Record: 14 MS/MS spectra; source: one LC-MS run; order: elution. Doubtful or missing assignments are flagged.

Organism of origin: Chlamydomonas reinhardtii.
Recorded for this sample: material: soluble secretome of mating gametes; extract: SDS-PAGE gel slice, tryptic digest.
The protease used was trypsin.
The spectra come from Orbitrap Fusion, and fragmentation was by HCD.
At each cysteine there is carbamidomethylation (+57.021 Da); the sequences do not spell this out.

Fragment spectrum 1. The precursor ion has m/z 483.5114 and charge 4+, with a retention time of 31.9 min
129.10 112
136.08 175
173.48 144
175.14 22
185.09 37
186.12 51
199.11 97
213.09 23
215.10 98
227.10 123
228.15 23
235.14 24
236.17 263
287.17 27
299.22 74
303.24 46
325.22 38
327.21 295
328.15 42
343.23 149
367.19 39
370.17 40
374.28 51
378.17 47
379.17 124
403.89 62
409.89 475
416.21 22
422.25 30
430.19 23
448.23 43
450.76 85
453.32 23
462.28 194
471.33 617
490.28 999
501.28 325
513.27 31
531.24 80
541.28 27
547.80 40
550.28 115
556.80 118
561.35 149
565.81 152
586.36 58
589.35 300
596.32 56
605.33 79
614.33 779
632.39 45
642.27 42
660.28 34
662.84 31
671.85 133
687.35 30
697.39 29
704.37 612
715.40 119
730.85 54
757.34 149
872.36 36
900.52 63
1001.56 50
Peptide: no reliable match

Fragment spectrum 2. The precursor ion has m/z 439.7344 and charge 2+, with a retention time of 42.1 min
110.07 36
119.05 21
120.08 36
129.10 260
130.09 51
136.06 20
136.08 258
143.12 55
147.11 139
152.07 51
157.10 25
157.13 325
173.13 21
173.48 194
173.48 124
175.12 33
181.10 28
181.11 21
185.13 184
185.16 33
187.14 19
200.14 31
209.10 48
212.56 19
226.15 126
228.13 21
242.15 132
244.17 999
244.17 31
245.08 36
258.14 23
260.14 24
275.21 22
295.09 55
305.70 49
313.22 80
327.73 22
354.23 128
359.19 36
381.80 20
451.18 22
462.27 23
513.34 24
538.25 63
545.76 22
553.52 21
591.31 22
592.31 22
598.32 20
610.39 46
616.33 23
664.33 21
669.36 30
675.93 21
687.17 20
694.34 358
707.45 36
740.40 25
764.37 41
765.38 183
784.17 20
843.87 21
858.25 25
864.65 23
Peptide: unidentified

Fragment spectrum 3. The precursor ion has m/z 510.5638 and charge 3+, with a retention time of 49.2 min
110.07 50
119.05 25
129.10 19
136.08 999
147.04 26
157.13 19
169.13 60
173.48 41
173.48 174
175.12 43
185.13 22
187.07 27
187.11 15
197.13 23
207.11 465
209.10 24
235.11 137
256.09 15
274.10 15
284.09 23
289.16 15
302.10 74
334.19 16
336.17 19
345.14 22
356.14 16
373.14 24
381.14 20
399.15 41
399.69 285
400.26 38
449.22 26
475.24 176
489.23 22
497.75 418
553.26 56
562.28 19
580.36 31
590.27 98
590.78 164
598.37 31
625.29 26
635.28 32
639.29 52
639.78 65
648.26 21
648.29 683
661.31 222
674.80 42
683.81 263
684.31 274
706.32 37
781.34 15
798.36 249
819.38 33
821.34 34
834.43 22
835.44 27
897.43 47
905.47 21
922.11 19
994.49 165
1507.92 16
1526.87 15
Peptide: no confident match

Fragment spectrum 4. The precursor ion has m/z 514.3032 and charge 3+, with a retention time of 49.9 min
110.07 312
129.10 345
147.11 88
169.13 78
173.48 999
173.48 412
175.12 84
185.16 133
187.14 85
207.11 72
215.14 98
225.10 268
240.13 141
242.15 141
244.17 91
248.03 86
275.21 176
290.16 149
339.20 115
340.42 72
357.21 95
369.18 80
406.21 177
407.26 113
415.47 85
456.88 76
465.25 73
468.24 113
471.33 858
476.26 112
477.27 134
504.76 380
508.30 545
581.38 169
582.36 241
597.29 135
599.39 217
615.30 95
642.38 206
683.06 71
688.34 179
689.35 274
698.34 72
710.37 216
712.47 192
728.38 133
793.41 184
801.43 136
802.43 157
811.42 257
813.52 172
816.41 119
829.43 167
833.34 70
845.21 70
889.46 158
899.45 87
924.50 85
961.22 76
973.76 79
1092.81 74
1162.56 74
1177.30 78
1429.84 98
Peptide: EKVEELTIQPVKK, 99%
Modifications: none; From protein: 3-phosphoshikimate 1-carboxyvinyltransferase (CHLRE_03g181300v5, A8JH48); Organism: Chlamydomonas reinhardtii
Annotation:
y1-H2O	129.10
y1	147.11
int. LT-CO	187.14
int. LT	215.14
b2-H2O	240.13
int. IQ	242.15
y2	275.21
b3-H2O	339.20
b3	357.21
b7-H2O^2+	406.21
y7^2+	407.26
b4-H2O	468.24
y4	471.33
parent-H2O^3+	508.30
y5-NH3	582.36
b5-H2O	597.29
y5	599.39
b5	615.30
y11^2+	642.38
b6-H2O	710.37
y6	712.47
b6	728.38
a7	801.43
b7-H2O	811.42
y7	813.52
b7	829.43
b8-H2O	924.50

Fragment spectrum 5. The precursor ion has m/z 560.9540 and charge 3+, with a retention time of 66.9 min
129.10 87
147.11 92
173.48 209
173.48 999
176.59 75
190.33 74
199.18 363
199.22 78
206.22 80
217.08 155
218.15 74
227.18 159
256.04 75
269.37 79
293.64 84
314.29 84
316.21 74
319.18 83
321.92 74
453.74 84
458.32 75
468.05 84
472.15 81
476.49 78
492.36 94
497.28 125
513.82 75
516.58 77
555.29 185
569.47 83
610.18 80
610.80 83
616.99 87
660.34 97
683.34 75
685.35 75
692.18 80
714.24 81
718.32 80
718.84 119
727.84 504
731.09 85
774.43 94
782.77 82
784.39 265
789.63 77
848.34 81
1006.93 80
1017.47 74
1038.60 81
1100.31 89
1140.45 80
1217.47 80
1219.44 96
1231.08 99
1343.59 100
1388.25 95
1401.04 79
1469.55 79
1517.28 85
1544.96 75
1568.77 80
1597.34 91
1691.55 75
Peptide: no reliable match

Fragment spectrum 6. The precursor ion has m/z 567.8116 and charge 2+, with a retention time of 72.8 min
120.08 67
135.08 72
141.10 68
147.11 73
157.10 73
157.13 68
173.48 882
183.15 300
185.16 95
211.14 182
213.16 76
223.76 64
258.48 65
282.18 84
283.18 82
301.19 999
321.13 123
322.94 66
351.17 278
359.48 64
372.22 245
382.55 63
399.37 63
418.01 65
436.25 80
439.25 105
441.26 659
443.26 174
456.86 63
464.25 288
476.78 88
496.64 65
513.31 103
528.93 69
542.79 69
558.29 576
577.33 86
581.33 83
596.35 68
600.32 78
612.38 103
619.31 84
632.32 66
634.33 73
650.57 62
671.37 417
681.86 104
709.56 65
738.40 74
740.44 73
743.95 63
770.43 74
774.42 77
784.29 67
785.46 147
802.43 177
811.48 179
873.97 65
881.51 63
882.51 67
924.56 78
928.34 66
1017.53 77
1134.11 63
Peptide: unassigned

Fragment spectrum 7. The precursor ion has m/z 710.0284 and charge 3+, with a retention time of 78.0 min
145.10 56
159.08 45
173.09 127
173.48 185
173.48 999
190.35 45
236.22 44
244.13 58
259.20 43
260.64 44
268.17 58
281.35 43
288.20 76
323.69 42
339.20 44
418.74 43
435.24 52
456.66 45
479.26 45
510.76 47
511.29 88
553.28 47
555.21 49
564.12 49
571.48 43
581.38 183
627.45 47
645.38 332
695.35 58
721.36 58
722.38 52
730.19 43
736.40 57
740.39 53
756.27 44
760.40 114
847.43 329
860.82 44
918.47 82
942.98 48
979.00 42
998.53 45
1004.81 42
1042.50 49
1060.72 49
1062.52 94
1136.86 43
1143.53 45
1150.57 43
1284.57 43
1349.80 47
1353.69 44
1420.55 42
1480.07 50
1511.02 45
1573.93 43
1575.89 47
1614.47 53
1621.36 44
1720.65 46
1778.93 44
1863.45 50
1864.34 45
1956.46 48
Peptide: no reliable match

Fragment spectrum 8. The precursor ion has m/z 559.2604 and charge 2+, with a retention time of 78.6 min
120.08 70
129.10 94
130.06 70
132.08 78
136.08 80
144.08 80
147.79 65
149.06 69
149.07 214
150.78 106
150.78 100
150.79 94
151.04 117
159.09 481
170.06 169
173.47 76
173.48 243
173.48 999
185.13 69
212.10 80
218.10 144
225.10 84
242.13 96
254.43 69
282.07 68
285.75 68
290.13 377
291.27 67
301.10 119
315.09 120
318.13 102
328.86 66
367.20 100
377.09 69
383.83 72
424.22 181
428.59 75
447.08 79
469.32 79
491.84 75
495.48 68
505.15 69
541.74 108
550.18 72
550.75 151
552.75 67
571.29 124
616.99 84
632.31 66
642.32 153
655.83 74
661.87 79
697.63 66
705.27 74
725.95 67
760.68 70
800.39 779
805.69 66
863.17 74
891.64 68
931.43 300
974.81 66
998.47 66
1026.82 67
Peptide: WMGTAFGGYK, 99%
Modifications: none
Annotation:
imm(F)	120.08
y1-H2O	129.10
imm(Y)	136.08
imm(W)	159.09
a2	290.13
b2	318.13
y3	367.20
y4	424.22
parent-NH3^2+	550.75
y5	571.29
y6	642.32
y8	800.39
y9	931.43

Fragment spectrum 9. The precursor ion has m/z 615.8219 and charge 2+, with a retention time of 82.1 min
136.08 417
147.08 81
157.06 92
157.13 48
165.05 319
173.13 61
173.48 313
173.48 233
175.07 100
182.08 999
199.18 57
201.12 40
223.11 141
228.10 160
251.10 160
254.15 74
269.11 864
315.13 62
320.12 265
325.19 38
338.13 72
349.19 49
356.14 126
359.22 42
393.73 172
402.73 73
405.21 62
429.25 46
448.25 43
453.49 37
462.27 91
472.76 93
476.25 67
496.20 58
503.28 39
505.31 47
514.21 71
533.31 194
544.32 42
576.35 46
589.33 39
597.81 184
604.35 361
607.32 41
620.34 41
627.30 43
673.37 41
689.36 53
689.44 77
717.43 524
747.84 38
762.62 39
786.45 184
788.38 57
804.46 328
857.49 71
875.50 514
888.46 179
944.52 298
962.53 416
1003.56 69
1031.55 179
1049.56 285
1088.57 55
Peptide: no peptide assigned

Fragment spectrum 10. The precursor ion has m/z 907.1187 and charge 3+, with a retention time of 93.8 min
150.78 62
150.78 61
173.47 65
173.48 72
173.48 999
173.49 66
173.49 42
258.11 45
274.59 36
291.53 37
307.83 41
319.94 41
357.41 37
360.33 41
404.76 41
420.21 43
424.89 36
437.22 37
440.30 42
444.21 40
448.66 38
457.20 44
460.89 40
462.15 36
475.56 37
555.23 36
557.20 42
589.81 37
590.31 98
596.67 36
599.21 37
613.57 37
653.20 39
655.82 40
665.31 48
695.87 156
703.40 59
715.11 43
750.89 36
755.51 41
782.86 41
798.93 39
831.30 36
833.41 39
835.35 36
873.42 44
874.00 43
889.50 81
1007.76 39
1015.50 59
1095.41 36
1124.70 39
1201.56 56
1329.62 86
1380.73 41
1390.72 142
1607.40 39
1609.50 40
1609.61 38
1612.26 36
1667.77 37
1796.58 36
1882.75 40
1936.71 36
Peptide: LRGESMQAAADAQPSSMVSVIGLDSAK, 90%
Modifications: none; From protein: Malonyl-CoA:ACP transacylase (MAT) domain-containing protein (CHLRE_14g621650v5, A0A2K3CY26); Organism: Chlamydomonas reinhardtii
Annotation:
int. AAD	258.11
y4	420.21
b8^2+	437.22
y6	590.31
b13^2+	665.31
y14^2+	695.87
y7	703.40
y15-H2O^2+	750.89
b8	873.42
y9	889.50
b10	1015.50
b12	1201.56
b13	1329.62
y14	1390.72

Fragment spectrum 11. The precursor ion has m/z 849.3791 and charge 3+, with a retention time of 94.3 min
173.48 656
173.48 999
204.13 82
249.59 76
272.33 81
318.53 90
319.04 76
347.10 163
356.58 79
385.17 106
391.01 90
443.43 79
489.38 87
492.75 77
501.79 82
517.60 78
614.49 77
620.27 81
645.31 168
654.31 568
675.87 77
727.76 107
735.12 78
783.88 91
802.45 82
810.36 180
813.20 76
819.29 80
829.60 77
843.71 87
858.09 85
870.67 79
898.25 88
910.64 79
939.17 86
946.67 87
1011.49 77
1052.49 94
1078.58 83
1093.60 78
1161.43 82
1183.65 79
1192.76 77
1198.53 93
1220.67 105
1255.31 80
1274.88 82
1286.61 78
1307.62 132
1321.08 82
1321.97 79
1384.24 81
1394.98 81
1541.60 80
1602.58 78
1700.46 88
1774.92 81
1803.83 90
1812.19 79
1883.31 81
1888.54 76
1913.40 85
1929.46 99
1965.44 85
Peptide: unknown

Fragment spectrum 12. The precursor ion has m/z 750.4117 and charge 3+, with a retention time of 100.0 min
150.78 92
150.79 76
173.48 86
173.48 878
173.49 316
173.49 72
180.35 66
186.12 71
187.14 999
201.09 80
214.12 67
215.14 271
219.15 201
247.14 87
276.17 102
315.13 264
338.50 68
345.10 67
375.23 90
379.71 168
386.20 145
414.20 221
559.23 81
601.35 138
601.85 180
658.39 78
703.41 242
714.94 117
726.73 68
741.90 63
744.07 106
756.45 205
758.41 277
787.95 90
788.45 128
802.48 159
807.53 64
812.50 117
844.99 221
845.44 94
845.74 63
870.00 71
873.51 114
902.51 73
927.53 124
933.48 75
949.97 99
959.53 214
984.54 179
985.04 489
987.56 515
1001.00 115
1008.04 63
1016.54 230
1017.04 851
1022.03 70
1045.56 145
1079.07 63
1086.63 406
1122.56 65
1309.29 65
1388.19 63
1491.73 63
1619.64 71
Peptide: none found

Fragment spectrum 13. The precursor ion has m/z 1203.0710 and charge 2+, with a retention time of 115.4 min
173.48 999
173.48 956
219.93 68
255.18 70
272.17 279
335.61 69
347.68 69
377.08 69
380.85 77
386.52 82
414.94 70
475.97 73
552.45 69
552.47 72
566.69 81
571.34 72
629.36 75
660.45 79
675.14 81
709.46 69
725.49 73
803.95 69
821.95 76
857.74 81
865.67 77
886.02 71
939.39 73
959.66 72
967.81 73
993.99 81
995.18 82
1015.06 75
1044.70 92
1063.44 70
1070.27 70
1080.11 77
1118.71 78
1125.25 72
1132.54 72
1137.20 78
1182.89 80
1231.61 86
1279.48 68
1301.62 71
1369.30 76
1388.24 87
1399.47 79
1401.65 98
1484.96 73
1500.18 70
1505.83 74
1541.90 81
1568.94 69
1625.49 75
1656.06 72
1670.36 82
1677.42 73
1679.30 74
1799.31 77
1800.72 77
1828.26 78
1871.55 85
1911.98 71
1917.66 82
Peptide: VM[+15.9949]DGIEEVDAVVCTLGGSVADPR, 60% or something unlisted, 40%
Annotation:
y2	272.17
y19^2+	993.99
y11	1132.54
y12	1231.61

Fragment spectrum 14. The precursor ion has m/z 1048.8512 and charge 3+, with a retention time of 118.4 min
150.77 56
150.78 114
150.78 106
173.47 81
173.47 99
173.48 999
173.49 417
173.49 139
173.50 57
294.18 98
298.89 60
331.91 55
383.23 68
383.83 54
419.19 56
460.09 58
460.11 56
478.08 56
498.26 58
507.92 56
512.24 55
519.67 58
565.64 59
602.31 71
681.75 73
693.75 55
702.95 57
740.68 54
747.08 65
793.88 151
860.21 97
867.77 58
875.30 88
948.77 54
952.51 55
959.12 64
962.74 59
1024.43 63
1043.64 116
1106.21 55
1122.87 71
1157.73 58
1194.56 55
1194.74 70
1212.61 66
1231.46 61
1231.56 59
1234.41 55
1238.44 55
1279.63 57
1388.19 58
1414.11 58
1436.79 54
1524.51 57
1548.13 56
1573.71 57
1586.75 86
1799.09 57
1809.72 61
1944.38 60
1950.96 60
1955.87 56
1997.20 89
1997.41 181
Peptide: none found